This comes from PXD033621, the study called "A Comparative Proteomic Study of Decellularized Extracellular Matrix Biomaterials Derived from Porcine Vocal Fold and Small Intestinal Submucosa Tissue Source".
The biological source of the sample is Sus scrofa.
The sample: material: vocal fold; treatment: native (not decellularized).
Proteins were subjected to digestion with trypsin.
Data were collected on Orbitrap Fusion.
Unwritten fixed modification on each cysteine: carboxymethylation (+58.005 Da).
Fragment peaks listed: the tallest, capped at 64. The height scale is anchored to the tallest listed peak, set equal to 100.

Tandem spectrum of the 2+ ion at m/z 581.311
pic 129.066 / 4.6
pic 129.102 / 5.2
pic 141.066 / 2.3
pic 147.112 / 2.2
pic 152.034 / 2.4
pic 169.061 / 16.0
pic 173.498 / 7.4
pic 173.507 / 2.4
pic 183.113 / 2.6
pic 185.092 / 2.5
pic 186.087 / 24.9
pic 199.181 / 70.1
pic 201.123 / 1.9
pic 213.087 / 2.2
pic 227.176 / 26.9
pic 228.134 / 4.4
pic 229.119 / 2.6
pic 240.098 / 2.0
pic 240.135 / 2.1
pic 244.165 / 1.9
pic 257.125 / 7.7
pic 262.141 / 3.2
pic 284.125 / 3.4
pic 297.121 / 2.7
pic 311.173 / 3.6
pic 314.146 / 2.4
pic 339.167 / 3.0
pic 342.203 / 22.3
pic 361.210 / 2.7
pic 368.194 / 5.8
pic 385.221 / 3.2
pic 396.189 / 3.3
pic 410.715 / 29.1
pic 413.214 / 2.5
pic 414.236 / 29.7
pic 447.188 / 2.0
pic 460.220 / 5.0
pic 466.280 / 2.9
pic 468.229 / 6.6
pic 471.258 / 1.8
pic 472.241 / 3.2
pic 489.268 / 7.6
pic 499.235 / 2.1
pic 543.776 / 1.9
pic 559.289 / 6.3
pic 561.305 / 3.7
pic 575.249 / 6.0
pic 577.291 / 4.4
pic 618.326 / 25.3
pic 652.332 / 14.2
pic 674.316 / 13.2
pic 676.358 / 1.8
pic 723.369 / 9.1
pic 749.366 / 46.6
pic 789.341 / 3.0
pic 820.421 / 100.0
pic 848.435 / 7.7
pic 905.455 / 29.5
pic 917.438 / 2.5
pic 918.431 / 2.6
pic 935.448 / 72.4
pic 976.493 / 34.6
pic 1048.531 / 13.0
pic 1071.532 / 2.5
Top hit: ILDPAYQVDK
Est. probability: 99%
Mods: none | Calculated mass: 1160.6077 Da | Matched intensity: 59% | Backbone bonds with an ion: 9 of 9 | Residues whose order the peaks leave open: none
Marked peaks: 129.10 (y1-H2O); 147.11 (y1); 185.09 (DP-CO internal); 199.18 (a2); 201.12 (LD-CO internal); 213.09 (DP internal); 227.18 (b2); 228.13 (QV internal); 229.12 (LD internal); 262.14 (y2); 284.13 (DPA internal); 342.20 (b3); 361.21 (y3); 410.72 (y7^2); 447.19 (DPAY internal); 460.22 (PAYQ internal); 468.23 (y8^2); 471.26 (y4-H2O); 472.24 (y4-NH3); 489.27 (y4); 559.29 (PAYQV internal); 652.33 (y5); 674.32 (PAYQVD internal); 723.37 (y6); 820.42 (y7); 917.44 (y8-H2O); 918.43 (y8-NH3); 935.45 (y8); 1048.53 (y9)
Further peaks fit a co-eluting peptide: GQAGVM(ox)GFPGPK [z=2] - 186.09 (b2); 244.17 (y2); 257.13 (b3); 314.15 (b4); 413.21 (b5); 749.37 (y7); 848.44 (y8); 905.46 (y9); 976.49 (y10)